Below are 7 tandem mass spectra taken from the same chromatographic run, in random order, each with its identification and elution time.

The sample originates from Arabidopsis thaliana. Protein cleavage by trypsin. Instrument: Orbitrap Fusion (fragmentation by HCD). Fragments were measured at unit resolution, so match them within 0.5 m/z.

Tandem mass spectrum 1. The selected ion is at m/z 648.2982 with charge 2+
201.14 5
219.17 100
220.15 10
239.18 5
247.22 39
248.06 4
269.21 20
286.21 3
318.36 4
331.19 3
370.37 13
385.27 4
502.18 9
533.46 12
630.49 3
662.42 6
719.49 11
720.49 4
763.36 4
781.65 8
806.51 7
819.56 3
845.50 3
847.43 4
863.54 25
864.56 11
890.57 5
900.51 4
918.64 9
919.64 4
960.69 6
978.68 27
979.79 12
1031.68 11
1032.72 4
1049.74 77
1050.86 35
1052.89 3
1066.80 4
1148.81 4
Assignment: FVADGSGEYTHL
ID confidence: 0.99
Assignments: 269.21 y2; 370.37 y3; 533.46 y4; 662.42 y5; 719.49 y6; 806.51 y7; 863.54 y8; 978.68 y9; 1049.74 y10; 247.22 b2; 318.36 b3; 763.36 b8; 845.50 y8-H2O; 960.69 y9-H2O; 219.17 a2; 720.49 y6 13C; 864.56 y8 13C; 979.79 y9 13C; 1050.86 y10 13C
RT: 43.6 min

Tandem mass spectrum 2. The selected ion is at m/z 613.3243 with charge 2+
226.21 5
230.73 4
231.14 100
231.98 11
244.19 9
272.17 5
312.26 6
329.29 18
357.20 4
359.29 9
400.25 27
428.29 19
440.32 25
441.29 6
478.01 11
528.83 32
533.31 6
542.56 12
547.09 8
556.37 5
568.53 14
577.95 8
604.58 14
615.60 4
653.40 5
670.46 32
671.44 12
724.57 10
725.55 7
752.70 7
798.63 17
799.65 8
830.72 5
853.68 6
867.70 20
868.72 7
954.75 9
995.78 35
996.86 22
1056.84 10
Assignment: AAEGVKPVDKPD
ID confidence: 0.99
Assignments: 231.14 y2; 359.29 y3; 670.46 y6; 798.63 y7; 954.75 y9; 478.01 y9(2+); 542.56 y10(2+); 577.95 y11(2+); 272.17 b3; 329.29 b4; 428.29 b5; 752.70 b8; 867.70 b9; 995.78 b10; 547.09 b11(2+); 312.26 b4-NH3; 244.19 a3; 724.57 a8; 604.58 prec-H2O(2+); 671.44 y6 13C; 799.65 y7 13C; 868.72 b9 13C; 996.86 b10 13C
RT: 22.5 min

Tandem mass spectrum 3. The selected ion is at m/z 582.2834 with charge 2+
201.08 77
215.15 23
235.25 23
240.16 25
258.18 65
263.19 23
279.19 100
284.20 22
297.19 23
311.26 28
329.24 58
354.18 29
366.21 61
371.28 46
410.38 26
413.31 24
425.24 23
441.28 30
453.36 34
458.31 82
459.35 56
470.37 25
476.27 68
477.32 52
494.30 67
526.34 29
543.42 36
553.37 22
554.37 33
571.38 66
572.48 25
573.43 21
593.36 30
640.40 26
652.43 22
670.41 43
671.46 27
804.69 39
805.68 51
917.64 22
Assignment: AEQELVQSLM[Oxidation]
ID confidence: 0.99
Assignments: 279.19 y2; 366.21 y3; 494.30 y4; 593.36 y5; 201.08 b2; 329.24 b3; 458.31 b4; 571.38 b5; 670.41 b6; 311.26 b3-H2O; 441.28 b4-NH3; 553.37 b5-H2O; 652.43 b6-H2O; 572.48 b5 13C
RT: 47.3 min

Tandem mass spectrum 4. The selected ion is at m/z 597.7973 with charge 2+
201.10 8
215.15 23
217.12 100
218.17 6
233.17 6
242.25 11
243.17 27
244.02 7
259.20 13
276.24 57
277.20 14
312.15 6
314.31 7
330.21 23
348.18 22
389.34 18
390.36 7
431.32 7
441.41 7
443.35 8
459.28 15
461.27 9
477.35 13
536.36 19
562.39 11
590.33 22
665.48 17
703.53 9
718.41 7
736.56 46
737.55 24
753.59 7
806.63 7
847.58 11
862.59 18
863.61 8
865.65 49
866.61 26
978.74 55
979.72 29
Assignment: SELEAEFIKE
ID confidence: 0.99
Assignments: 276.24 y2; 389.34 y3; 536.36 y4; 665.48 y5; 736.56 y6; 865.65 y7; 978.74 y8; 217.12 b2; 330.21 b3; 459.28 b4; 806.63 b7; 259.20 y2-NH3; 718.41 y6-H2O; 847.58 y7-H2O; 312.15 b3-H2O; 441.41 b4-H2O; 431.32 a4; 737.55 y6 13C; 866.61 y7 13C; 979.72 y8 13C
RT: 47.5 min

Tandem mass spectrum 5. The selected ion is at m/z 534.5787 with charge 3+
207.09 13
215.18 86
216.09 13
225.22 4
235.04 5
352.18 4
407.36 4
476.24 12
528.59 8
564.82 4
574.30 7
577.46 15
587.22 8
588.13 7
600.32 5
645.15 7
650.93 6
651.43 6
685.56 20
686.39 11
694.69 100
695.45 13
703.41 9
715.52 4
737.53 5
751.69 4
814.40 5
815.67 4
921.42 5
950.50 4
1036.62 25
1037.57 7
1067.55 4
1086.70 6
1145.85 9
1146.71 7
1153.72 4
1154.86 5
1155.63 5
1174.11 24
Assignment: TLSFSDHEAFDHPV
ID confidence: 0.99
Assignments: 352.18 y3; 814.40 y7; 476.24 y8(2+); 1153.72 y10; 577.46 y10(2+); 650.93 y11(2+); 651.43 b6; 215.18 y2 or b2; 694.69 y12(2+) or b12(2+); 528.59 prec-H2O(3+)
RT: 47.0 min

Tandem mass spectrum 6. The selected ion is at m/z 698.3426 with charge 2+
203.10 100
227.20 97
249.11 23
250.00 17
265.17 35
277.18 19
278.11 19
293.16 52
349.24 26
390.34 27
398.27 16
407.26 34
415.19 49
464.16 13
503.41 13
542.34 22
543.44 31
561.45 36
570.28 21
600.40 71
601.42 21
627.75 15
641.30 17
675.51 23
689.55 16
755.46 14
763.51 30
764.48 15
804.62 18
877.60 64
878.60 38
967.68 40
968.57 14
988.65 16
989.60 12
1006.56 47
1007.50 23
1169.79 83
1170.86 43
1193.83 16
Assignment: ILYENYGKPDPS
ID confidence: 0.99
Assignments: 203.10 y2; 415.19 y4; 543.44 y5; 600.40 y6; 763.51 y7; 877.60 y8; 1006.56 y9; 1169.79 y10; 227.20 b2; 390.34 b3; 1193.83 b10; 398.27 y4-NH3; 988.65 y9-H2O; 689.55 prec-H2O(2+); 601.42 y6 13C; 764.48 y7 13C; 878.60 y8 13C; 989.60 y9-H2O 13C; 1007.50 y9 13C; 1170.86 y10 13C
RT: 38.2 min

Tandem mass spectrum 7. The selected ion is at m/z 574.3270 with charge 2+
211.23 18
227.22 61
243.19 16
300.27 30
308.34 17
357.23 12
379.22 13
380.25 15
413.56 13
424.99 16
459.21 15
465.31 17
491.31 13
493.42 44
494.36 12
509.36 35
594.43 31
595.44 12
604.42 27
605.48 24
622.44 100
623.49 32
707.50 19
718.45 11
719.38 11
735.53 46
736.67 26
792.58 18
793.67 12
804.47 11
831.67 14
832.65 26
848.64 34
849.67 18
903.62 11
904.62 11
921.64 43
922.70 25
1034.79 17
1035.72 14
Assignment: ILENAGHLPLA
ID confidence: 0.99
Assignments: 300.27 y3; 792.58 y8; 921.64 y9; 1034.79 y10; 227.22 b2; 735.53 b7; 848.64 b8; 424.99 b8(2+); 903.62 y9-H2O; 904.62 y9-NH3; 718.45 b7-NH3; 831.67 b8-NH3; 707.50 a7; 736.67 b7 13C; 793.67 y8 13C; 849.67 b8 13C; 922.70 y9 13C; 1035.72 y10 13C
RT: 49.3 min